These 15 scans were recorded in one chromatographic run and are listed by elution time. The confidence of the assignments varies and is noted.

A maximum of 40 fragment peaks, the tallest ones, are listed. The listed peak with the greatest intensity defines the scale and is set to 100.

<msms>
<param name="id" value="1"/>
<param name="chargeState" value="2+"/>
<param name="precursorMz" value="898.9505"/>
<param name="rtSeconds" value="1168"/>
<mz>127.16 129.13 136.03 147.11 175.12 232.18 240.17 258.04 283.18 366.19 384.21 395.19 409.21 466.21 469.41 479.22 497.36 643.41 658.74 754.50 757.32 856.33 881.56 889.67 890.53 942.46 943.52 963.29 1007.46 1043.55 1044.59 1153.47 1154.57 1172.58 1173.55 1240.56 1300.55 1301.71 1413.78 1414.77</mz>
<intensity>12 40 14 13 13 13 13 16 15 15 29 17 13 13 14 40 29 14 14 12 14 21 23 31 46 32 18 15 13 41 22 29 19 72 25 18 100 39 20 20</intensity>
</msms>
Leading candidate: GPQTLKETSFNQAYGR
Probability: 0.99
Monoisotopic mass: 1795.8853 Da
What each peak is:
127.16  a2
136.03  imm(Y)
175.12  y1
232.18  y2
283.18  b3
366.19  b4-H2O
384.21  b4
395.19  y3
466.21  y4
479.22  b5-H2O
497.36  b5
754.50  b7
889.67  prec-H2O²⁺
942.46  y8
943.52  y8 isotope
1043.55  y9
1044.59  y9 isotope
1172.58  y10
1173.55  y10 isotope
1300.55  y11
1301.71  y11 isotope
1413.78  y12
1414.77  y12 isotope

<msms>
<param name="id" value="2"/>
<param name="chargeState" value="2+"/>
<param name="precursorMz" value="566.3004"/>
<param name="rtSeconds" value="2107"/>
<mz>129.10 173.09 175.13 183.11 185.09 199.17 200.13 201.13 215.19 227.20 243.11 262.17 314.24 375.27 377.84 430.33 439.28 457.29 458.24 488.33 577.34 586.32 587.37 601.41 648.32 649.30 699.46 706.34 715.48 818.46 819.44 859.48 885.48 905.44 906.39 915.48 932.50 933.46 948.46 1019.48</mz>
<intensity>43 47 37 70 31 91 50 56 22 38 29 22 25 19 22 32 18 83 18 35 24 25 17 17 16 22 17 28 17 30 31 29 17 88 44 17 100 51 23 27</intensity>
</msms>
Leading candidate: AQNCNILLSR
Probability: 0.90
What each peak is:
175.13  y1
183.11  b2-NH3
262.17  y2
314.24  b3
375.27  y3
488.33  y4
601.41  y5
715.48  y6
818.46  y7
915.48  y8-NH3
932.50  y8
933.46  y8 isotope

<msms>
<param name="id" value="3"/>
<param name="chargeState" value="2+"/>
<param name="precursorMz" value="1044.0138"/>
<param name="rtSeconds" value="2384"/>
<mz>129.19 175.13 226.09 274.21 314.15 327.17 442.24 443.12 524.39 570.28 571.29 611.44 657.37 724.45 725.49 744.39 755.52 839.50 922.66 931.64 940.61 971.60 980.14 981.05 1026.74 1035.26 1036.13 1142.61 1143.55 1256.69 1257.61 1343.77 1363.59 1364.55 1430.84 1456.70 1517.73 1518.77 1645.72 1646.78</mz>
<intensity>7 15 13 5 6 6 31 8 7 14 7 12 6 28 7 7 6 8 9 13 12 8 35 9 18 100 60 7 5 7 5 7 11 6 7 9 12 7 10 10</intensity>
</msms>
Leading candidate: KPTDGASSSNCVTDISHLVR
Probability: 0.90
What each peak is:
175.13  y1
226.09  b2
274.21  y2
327.17  b3
442.24  b4
443.12  b4 isotope
524.39  y4
570.28  b6
571.29  b6 isotope
611.44  y5
657.37  b7
724.45  y6
725.49  y6 isotope
744.39  b8
839.50  y7
922.66  y18-H2O²⁺ or y8-H2O
931.64  y18²⁺
940.61  y8
980.14  y19²⁺
1035.26  prec-H2O²⁺
1142.61  y10
1143.55  y10 isotope
1256.69  y11
1257.61  y11 isotope
1343.77  y12
1363.59  b14
1364.55  b14 isotope
1430.84  y13
1517.73  y14
1518.77  y14 isotope
1645.72  y16
1646.78  y16 isotope

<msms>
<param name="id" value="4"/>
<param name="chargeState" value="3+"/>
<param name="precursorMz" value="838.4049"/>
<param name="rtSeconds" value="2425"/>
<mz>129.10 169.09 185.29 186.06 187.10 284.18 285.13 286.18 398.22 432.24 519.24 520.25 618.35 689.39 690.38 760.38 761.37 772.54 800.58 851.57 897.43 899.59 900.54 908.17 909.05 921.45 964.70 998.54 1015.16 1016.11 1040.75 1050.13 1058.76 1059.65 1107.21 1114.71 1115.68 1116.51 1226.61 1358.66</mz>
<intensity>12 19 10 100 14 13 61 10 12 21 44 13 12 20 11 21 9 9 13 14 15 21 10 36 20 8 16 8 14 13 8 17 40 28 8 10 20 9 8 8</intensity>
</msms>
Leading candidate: GQVLSTINTNQMNNTHAAVSPCGR
Probability: 0.90
What each peak is:
169.09  b2-NH3
186.06  b2
285.13  b3
398.22  b4
432.24  y4
519.24  y5
520.25  y5 isotope
618.35  y6
689.39  y7
690.38  y7 isotope
760.38  y8
761.37  y8 isotope
800.58  y15²⁺
897.43  y9
908.17  y17²⁺
964.70  y18²⁺
998.54  y10
1015.16  y19²⁺
1058.76  y20²⁺
1226.61  y12

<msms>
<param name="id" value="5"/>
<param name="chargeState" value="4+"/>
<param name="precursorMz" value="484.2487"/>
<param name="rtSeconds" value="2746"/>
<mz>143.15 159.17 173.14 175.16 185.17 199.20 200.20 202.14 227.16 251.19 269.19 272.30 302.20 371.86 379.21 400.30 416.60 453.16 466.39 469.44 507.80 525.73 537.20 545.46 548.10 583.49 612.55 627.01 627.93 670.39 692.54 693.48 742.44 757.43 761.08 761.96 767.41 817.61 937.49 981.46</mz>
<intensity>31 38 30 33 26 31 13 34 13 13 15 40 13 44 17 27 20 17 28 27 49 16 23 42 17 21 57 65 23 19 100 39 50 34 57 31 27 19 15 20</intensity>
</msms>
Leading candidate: VSNLHMYSAVCADVIRR
Probability: 0.90
What each peak is:
159.17  a2
175.16  y1
272.30  y4²⁺
466.39  y8²⁺
507.80  y13³⁺
545.46  y10²⁺ or y14³⁺
583.49  y15³⁺
612.55  y16³⁺
627.01  y11²⁺
692.54  y12²⁺
761.08  y13²⁺
817.61  y14²⁺

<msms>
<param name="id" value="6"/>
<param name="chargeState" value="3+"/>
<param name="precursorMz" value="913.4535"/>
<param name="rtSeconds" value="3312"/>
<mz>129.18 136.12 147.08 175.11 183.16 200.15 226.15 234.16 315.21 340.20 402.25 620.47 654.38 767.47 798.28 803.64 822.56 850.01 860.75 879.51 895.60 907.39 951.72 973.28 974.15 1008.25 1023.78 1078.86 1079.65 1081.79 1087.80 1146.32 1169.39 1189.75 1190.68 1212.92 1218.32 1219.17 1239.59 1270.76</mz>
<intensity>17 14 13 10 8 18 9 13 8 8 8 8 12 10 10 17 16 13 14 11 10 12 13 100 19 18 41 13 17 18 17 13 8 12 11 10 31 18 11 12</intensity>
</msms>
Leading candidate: AQDSYQTPQNPGIVPRPSELYYSK
Probability: 0.90
Monoisotopic mass: 2737.3348 Da
What each peak is:
129.18  y1-H2O
136.12  imm(Y)
147.08  y1
183.16  b2-NH3
200.15  b2
234.16  y2
315.21  b3
402.25  b4
620.47  y10²⁺
803.64  y14²⁺
860.75  y15²⁺
973.28  y17²⁺
1023.78  y18²⁺
1087.80  y19²⁺
1169.39  y20²⁺
1212.92  y21²⁺
1239.59  y10

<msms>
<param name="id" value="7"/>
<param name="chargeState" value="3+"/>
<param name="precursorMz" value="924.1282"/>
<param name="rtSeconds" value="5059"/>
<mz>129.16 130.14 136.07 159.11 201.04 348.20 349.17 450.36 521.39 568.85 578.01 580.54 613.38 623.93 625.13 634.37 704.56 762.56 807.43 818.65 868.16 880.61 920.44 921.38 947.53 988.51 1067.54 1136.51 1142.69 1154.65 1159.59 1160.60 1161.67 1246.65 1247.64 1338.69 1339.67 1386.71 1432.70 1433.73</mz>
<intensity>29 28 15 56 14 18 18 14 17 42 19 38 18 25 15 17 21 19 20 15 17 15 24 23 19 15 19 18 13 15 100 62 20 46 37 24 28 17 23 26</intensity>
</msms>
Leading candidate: LQGHQDQIFSLAWSPDGQQLATVCK
Probability: 0.90
What each peak is:
129.16  y1-H2O
159.11  imm(W)
349.17  y3
450.36  y4
521.39  y5
568.85  b10-H2O²⁺
578.01  b10²⁺
580.54  y11²⁺
623.93  y12²⁺
634.37  y6
762.56  y7
807.43  b7
920.44  b8
947.53  y9
1067.54  b9
1136.51  b10-H2O
1154.65  b10
1159.59  y11
1160.60  y11 isotope
1246.65  y12
1247.64  y12 isotope
1338.69  b12
1432.70  y13

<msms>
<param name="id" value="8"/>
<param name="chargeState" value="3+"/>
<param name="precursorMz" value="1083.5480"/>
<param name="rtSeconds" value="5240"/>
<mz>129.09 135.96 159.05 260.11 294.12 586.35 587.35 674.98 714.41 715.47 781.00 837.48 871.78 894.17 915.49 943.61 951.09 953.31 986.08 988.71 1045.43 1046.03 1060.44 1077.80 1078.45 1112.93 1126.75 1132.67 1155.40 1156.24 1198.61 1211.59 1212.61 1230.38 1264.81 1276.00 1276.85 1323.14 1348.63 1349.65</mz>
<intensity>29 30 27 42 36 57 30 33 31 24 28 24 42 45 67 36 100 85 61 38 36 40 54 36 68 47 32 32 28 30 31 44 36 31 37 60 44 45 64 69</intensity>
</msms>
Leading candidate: DHDRFWVLAAHPNLNLFAAGHDGGMIVFK
Probability: 0.60
What each peak is:
129.09  y1-H2O
159.05  imm(W)
294.12  y2
674.98  b11²⁺
871.78  b24³⁺
894.17  b15²⁺
951.09  y18²⁺
986.08  b27³⁺
1045.43  y28³⁺
1060.44  y10
1077.80  prec-H2O³⁺
1211.59  b10
1212.61  b10 isotope
1348.63  b11
1349.65  y13

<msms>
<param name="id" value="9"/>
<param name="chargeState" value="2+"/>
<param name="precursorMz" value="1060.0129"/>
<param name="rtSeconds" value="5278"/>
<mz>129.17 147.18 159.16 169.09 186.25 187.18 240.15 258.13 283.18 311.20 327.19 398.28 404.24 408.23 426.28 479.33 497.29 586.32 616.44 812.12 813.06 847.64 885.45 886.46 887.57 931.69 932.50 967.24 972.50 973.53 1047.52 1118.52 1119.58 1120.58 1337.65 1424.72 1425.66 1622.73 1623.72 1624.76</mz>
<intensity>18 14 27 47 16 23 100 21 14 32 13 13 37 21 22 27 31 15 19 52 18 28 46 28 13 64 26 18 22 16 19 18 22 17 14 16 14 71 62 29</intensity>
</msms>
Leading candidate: SVAPAAPTSCDFSPGDLVWAK
Probability: 0.90
What each peak is:
129.17  y1-H2O
147.18  y1
169.09  b2-H2O
187.18  b2
240.15  b3-H2O
258.13  b3
327.19  a4
398.28  a5
404.24  y3
408.23  b5-H2O
426.28  b5
479.33  b6-H2O
497.29  b6
616.44  y5
812.12  y15²⁺
847.64  y16²⁺
885.45  y8 or b10
931.69  y18²⁺
967.24  y19²⁺
972.50  y9
973.53  y9 isotope
1119.58  y10
1120.58  y10 isotope
1337.65  y12
1424.72  y13
1425.66  y13 isotope
1622.73  y15
1623.72  y15 isotope

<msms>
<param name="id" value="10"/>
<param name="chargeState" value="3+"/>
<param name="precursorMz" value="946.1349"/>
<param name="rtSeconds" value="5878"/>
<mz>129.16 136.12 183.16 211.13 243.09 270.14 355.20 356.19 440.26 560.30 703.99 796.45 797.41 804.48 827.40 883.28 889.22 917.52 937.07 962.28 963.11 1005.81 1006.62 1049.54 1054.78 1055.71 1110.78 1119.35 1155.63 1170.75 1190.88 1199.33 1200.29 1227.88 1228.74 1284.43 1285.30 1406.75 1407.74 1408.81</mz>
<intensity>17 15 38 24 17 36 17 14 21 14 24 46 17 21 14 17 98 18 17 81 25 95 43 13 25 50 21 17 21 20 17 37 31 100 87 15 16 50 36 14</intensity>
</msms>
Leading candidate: GDPLGGCQVSPEGYAHLTHLLMGLASGR
Probability: 0.90
What each peak is:
136.12  imm(Y)
270.14  b3
355.20  a4
440.26  b5
560.30  y6
804.48  y8
827.40  b9
889.22  y26³⁺
917.52  y9
962.28  y18²⁺
1005.81  y19²⁺
1054.78  y10 or y20²⁺
1119.35  y21²⁺
1155.63  y11
1170.75  y22²⁺
1199.33  y23²⁺
1227.88  y24²⁺
1284.43  y25²⁺

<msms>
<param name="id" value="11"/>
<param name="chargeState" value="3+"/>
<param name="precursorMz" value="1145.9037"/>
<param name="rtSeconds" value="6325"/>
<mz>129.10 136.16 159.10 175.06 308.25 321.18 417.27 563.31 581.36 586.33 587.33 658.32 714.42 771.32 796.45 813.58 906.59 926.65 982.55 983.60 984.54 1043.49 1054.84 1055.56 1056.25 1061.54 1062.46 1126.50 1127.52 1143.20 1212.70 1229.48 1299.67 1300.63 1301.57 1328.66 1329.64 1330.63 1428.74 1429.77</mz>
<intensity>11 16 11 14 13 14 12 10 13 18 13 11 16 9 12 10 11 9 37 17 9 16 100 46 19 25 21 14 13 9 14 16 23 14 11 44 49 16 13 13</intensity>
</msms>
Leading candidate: IHCNITESYPAVPPIWSVESDDPNLAAVLER
Probability: 0.90
What each peak is:
136.16  imm(Y)
159.10  imm(W)
175.06  y1
417.27  y3
563.31  b5-H2O
581.36  b5
658.32  y6
771.32  y7
982.55  y9
983.60  y9 isotope
1043.49  b9-H2O
1054.84  y19²⁺
1061.54  b9
1062.46  b9 isotope
1212.70  y11
1229.48  b11
1299.67  y12
1300.63  y12 isotope
1328.66  b12
1428.74  y13
1429.77  y13 isotope

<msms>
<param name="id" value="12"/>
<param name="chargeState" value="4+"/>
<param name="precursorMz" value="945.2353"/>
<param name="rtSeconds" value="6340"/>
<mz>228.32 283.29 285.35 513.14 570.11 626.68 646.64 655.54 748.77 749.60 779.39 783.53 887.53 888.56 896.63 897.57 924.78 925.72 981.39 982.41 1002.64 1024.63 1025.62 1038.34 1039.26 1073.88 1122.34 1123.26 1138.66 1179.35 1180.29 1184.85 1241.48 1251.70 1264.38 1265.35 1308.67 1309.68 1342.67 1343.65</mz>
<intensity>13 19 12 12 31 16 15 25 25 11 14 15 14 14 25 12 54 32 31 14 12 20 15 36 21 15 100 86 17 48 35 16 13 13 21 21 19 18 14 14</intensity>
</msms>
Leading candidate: FQEHLQLQNLGINPANIGFSTLTMESDKFICIR
Probability: 0.90
What each peak is:
513.14  b8²⁺
570.11  b9²⁺
626.68  b10²⁺
655.54  b5
748.77  y20³⁺
779.39  y6 or y13²⁺
783.53  b6
896.63  b7
897.57  b7 isotope
924.78  y16²⁺
981.39  y17²⁺ or y8
1024.63  b8
1025.62  b8 isotope
1038.34  y18²⁺
1073.88  y19²⁺
1122.34  y20²⁺
1138.66  b9
1179.35  y21²⁺
1241.48  y10
1251.70  b10
1264.38  y23²⁺
1308.67  b11
1309.68  b11 isotope
1342.67  y11
1343.65  y11 isotope

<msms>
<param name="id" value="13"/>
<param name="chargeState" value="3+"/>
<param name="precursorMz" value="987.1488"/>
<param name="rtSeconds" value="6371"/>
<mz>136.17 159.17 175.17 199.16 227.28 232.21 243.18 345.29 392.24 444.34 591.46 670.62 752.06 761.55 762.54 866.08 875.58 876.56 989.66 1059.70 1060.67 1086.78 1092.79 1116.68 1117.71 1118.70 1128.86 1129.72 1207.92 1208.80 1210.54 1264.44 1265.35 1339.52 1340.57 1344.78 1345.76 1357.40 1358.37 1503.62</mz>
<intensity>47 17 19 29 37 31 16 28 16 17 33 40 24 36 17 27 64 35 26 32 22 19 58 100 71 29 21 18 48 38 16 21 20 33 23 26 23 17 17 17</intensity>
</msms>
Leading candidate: NCGSFTREEADEYIDIGALNGIFVLGR
Probability: 0.90
What each peak is:
136.17  imm(Y)
175.17  y1
232.21  y2
345.29  y3
444.34  y4
591.46  y5
670.62  b12²⁺
752.06  b13²⁺
761.55  y7
762.54  y7 isotope
866.08  b15²⁺
875.58  y8
876.56  y8 isotope
1059.70  y10
1060.67  y10 isotope
1116.68  y11
1117.71  y11 isotope
1128.86  b21²⁺
1210.54  b11
1339.52  b12
1340.57  b12 isotope
1344.78  y13
1345.76  y13 isotope

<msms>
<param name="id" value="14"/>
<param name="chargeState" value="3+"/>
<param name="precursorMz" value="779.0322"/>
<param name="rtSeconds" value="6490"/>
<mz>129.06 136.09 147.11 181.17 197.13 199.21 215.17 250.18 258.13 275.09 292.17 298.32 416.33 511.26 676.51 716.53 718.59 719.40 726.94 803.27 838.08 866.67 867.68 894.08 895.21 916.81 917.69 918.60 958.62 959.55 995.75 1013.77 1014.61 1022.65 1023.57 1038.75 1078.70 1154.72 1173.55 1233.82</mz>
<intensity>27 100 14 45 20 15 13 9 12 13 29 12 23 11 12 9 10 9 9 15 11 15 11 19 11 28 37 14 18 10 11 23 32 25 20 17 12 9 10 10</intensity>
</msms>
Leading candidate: YQQELEEEIKELYENFCK
Probability: 0.90
What each peak is:
129.06  y1-H2O
136.09  imm(Y)
147.11  y1
199.21  y3²⁺
250.18  y2
275.09  b2-NH3 or b4²⁺
292.17  b2
511.26  y4
803.27  y6
894.08  y14²⁺
958.62  y15²⁺
1022.65  y16²⁺
1173.55  y9

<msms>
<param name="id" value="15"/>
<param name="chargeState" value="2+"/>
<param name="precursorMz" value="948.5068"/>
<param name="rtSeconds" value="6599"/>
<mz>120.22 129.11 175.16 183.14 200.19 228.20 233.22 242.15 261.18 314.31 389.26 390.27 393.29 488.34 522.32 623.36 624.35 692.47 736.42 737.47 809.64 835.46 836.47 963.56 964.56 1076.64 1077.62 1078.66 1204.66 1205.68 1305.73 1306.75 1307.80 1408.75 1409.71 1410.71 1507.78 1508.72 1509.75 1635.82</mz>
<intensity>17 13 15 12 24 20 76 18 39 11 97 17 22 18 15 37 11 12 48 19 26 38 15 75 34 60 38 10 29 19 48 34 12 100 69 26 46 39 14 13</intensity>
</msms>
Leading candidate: FIQVCTQLQVLTEAFR
Probability: 0.90
What each peak is:
175.16  y1
233.22  a2
261.18  b2
389.26  b3
390.27  b3 isotope
393.29  y3
488.34  b4
522.32  y4
623.36  y5
624.35  y5 isotope
692.47  b6
736.42  y6
737.47  y6 isotope
809.64  y14-H2O²⁺
835.46  y7
836.47  y7 isotope
963.56  y8
964.56  y8 isotope
1076.64  y9
1077.62  y9 isotope
1204.66  y10
1205.68  y10 isotope
1305.73  y11
1306.75  y11 isotope
1408.75  y12
1409.71  y12 isotope
1507.78  y13
1508.72  y13 isotope
1635.82  y14

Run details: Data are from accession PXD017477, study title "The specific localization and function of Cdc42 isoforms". Sample origin: Homo sapiens. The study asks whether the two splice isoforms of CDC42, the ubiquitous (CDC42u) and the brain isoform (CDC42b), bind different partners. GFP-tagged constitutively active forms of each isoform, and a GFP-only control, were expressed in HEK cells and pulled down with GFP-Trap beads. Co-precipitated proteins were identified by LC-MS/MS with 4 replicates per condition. The digest was prepared with trypsin. Note that the data were acquired on Orbitrap Fusion with HCD fragmentation. Fragment m/z values are accurate only to about 0.5.